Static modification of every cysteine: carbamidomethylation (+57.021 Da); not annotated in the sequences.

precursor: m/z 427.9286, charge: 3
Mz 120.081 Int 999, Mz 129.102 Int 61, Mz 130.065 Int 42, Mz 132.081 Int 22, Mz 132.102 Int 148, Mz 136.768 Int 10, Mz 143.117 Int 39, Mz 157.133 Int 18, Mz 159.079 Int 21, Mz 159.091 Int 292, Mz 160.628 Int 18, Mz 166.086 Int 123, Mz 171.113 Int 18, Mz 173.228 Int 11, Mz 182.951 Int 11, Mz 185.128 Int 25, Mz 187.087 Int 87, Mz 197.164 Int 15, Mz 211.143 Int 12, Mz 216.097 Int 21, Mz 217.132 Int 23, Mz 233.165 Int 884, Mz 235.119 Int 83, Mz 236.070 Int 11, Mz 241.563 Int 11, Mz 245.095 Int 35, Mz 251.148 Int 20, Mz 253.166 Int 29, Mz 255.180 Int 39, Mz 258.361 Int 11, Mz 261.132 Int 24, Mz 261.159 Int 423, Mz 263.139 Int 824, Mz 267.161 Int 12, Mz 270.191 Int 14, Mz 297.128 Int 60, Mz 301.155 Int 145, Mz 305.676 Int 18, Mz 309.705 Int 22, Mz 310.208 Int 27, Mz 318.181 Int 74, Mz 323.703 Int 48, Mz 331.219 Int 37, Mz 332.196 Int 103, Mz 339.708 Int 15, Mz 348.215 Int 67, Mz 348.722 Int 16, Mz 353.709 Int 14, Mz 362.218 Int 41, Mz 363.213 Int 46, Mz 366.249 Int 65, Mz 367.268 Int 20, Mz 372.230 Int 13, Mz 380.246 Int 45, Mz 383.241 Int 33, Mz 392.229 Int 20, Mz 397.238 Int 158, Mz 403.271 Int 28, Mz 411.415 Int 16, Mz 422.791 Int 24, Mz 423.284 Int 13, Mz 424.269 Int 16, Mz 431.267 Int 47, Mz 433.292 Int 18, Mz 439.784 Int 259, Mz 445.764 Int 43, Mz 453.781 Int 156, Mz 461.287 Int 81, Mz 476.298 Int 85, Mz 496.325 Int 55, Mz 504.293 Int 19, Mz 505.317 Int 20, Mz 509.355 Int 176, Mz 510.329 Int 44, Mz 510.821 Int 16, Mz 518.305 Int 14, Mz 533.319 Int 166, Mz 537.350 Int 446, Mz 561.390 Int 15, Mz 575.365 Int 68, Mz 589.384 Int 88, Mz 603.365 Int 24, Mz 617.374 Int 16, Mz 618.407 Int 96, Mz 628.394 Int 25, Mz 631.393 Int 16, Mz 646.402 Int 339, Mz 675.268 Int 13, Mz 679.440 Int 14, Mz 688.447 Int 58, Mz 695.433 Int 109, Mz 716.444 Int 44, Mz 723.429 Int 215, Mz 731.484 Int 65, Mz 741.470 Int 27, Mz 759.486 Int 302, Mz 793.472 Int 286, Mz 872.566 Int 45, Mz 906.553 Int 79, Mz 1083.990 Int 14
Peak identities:
F immonium: 120.081
int(AV-CO): 143.117
int(LA-CO): 157.133
y1: 166.086
int(AV): 171.113
int(LA): 185.128
int(IP): 211.143
a2: 233.165
int(PH): 235.119
int(HI): 251.148
b2: 261.159
y2: 263.139
b3: 332.196
int(KPH): 363.213
b7²⁺: 397.238
a4: 403.271
b4: 431.267
b8²⁺: 453.781
int(PHII): 461.287
int(KPHI): 476.298
b9²⁺: 510.329
b7: 793.472
b8: 906.553
Likeliest peptide: FLAVKPHIIPF
Match probability: 0.99
PTMs: none; Elemental formula: C66H100N14O12; Monoisotopic mass: 1280.7645 Da; Intensity explained: 50%; Precursor neutral mass: 1280.764 Da; Stretches of unproven order: F1-L2, K5-H7

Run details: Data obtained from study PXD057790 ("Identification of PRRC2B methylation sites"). The sample material stems from Homo sapiens. Conditions of this sample: strain: HEK 293T; extract: chymotrypsin digest. The protease used was chymotrypsin. Acquisition details: instrument Q Exactive, fragmentation HCD.